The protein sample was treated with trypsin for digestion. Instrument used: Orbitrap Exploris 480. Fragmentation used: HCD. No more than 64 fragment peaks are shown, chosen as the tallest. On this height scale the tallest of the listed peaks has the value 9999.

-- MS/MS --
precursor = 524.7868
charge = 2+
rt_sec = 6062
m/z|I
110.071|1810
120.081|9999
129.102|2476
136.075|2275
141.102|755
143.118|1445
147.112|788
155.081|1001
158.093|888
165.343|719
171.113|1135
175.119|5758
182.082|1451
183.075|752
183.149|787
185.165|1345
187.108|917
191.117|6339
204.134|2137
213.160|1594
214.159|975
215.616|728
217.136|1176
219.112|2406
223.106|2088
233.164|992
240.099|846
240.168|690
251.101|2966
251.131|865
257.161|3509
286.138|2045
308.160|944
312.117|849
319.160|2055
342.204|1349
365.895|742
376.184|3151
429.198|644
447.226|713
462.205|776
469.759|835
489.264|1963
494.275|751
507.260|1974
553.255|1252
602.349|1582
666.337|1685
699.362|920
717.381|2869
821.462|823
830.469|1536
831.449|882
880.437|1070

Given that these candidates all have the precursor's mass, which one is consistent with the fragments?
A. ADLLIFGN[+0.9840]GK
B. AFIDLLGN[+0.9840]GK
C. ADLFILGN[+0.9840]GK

Best fit: B
Per candidate, the matched b and y ions number 5 for A, 10 for B and 7 for C.

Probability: 98%
Assignments: y1 +K at 147.112 | y2 +G at 204.134 | y3 +N[+0.9840] at 319.160 | y4 +G at 376.184 | y5 +L at 489.264 | y6 +L at 602.349 | y7 +D at 717.381 | y8 +I at 830.469 | b2 +AF at 219.112 | b4 +ID at 447.226 | y1-H2O at 129.102 | y2-NH3 at 187.108 | y7-H2O at 699.362 | a2 at 191.117 | internal LG-CO at 143.118 | internal LG at 171.113 | internal LGN[+0.9840] at 286.138 | internal IDL at 342.204 | immonium F at 120.081